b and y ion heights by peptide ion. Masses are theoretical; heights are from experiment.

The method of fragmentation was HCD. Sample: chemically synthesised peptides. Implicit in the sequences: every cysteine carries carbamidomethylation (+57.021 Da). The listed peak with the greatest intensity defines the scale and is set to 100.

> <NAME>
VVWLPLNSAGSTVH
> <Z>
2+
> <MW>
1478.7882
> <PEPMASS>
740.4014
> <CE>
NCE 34
          mz    intensity          ion
======================================
     156.077           43         y(1)
     199.144           53         b(2)
     255.145           25         y(2)
     356.193            8         y(3)
     385.223          100         b(3)
     443.225           10         y(4)
     491.751           36      y(10)++
     498.307           17         b(4)
     500.246           25         y(5)
     548.293            4      y(11)++
     571.283           13         y(6)
     658.315           16         y(7)
     772.358           23         y(8)
     885.442            9         y(9)
     982.495           98        y(10)
    1095.579            9        y(11)
    1281.659            4        y(12)
$$$$

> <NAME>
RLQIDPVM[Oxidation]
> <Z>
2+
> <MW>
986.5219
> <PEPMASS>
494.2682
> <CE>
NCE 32
          mz    intensity          ion
======================================
     166.053          100         y(1)
     265.122            3         y(2)
     313.685            2       b(5)++
     362.174            5         y(3)
     398.251            9         b(3)
     511.335            6         b(4)
     626.362           82         b(5)
     723.415           18         b(6)
     822.483           41         b(7)
$$$$

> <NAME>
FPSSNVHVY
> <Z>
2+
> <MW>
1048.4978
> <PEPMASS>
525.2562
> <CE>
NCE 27
          mz    intensity          ion
======================================
     182.081            7         y(1)
     245.128           12         b(2)
     281.150           10         y(2)
     332.160            2         b(3)
     385.185           33       b(7)++
     403.196            1       y(7)++
     418.208            8         y(3)
     434.719           14       b(8)++
     451.722          100       y(8)++
     517.277            2         y(4)
     631.320            3         y(5)
     632.304            6         b(6)
     718.352            7         y(6)
     769.363           14         b(7)
     805.384           33         y(7)
     902.437           14         y(8)
$$$$

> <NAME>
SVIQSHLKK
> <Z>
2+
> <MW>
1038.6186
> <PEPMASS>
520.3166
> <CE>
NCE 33
          mz    intensity          ion
======================================
     147.113           41         y(1)
     187.108           57         b(2)
     275.208           16         y(2)
     300.192            9         b(3)
     370.724            5       y(6)++
     388.292           11         y(3)
     427.266           49       y(7)++
     476.801            9       y(8)++
     525.351           11         y(4)
     612.383           47         y(5)
     652.341            7         b(6)
     740.441           51         y(6)
     765.425            8         b(7)
     853.525          100         y(7)
     893.520            4         b(8)
$$$$

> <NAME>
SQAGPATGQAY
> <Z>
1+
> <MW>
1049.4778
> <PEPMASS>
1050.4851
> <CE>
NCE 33
          mz    intensity          ion
======================================
     182.081            7         y(1)
     216.098           23         b(2)
     253.118            4         y(2)
     287.135           50         b(3)
     344.156           17         b(4)
     381.177           12         y(3)
     438.198           11         y(4)
     441.209            9         b(5)
     512.246           52         b(6)
     539.246           27         y(5)
     610.283            3         y(6)
     613.294           28         b(7)
     670.315           16         b(8)
     707.336          100         y(7)
     764.357           51         y(8)
     798.374           19         b(9)
     835.394           24         y(9)
     869.411           19        b(10)
$$$$

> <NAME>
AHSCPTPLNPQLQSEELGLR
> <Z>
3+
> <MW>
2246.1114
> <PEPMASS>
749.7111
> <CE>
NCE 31
          mz    intensity          ion
======================================
     175.119           22         y(1)
     209.103           30         b(2)
     277.113            5       b(5)++
     288.203            3         y(2)
     294.179            2       y(5)++
     296.135            9         b(3)
     327.637           12       b(6)++
     345.224           19         y(3)
     376.163            7       b(7)++
     432.705            2       b(8)++
     456.166           31         b(4)
     458.309           20         y(4)
     489.727            6       b(9)++
     538.253            4      b(10)++
     553.219            2         b(5)
     586.817            3      y(10)++
     587.351           23         y(5)
     602.282            5      b(11)++
     635.344           57      y(11)++
     654.266           51         b(6)
     658.824            2      b(12)++
     692.365            2      y(12)++
     716.394           23         y(6)
     751.319            2         b(7)
     803.426           85         y(7)
     864.403           36         b(8)
     931.484           85         y(8)
     978.446           86         b(9)
     980.465            9      b(18)++
    1044.568          100         y(9)
    1172.627           15        y(10)
    1203.557            8        b(11)
    1269.680           53        y(11)
    1316.642            3        b(12)
    1383.723            7        y(12)
$$$$

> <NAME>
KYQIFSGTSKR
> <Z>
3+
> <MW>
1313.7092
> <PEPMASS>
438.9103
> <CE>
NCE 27
          mz    intensity          ion
======================================
     175.119           11         y(1)
     195.627            2       y(3)++
     246.150            9       y(4)++
     274.661           13       y(5)++
     292.166            4         b(2)
     303.214            4         y(2)
     318.177           23       y(6)++
     340.692            1       b(5)++
     384.208            4       b(6)++
     390.246           23         y(3)
     391.711           14       y(7)++
     420.224           19         b(3)
     448.253            9       y(8)++
     491.294           18         y(4)
     512.283           14       y(9)++
     533.308           64         b(4)
     548.315           53         y(5)
     593.814           32      y(10)++
     635.347          100         y(6)
     680.377           14         b(5)
     767.409            3         b(6)
     782.416           37         y(7)
     824.430            5         b(7)
     895.500           16         y(8)
$$$$

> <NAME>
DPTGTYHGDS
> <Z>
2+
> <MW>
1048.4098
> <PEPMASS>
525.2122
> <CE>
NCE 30
          mz    intensity          ion
======================================
     106.050            9         y(1)
     213.087           47         b(2)
     221.077            5         y(2)
     314.135           33         b(3)
     415.157           29         y(4)
     419.172            6       y(8)++
     467.699           64       y(9)++
     578.221           18         y(5)
     679.268           20         y(6)
     736.290          100         y(7)
     837.337           77         y(8)
$$$$

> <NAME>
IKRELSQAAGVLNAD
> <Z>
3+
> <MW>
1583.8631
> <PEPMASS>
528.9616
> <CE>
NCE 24
          mz    intensity          ion
======================================
     134.045           12         y(1)
     205.082           19         y(2)
     319.125            5         y(3)
     463.775            2       b(8)++
     499.293            4       b(9)++
     527.804           20      b(10)++
     577.338          100      b(11)++
     633.880           51      b(12)++
     690.902           72      b(13)++
     726.420            9      b(14)++
     997.579            1         b(9)
    1054.600            1        b(10)
    1153.669            1        b(11)
$$$$

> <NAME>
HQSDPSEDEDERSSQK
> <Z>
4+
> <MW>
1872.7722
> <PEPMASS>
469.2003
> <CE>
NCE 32
          mz    intensity          ion
======================================
     147.113           15         y(1)
     266.125           51         b(2)
     283.122            3       b(5)++
     303.172            3       y(5)++
     326.638            3       b(6)++
     353.157           13         b(3)
     367.693           49       y(6)++
     425.207           10       y(7)++
     468.184          100         b(4)
     469.539           10     y(12)+++
     489.728           18       y(8)++
     547.241           44       y(9)++
     565.237           10         b(5)
     605.337            3         y(5)
     611.763           33      y(10)++
     652.269            5         b(6)
     655.279           41      y(11)++
     703.805            5      y(12)++
     734.379            5         y(6)
     849.406            8         y(7)
     978.449            5         y(8)
    1093.476            5         y(9)
$$$$

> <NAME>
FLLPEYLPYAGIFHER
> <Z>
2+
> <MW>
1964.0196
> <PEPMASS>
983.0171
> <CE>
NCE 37
          mz    intensity          ion
======================================
     175.119            8         y(1)
     261.160           39         b(2)
     304.162            4         y(2)
     374.244            2         b(3)
     441.220            5         y(3)
     545.277            3       y(9)++
     701.373            2         y(5)
     758.394           12         y(6)
     763.403            2         b(6)
     829.432            9         y(7)
     992.495            7         y(8)
    1089.548          100         y(9)
    1202.632           14        y(10)
    1365.695           10        y(11)
    1494.738            4        y(12)
    1591.790           20        y(13)
$$$$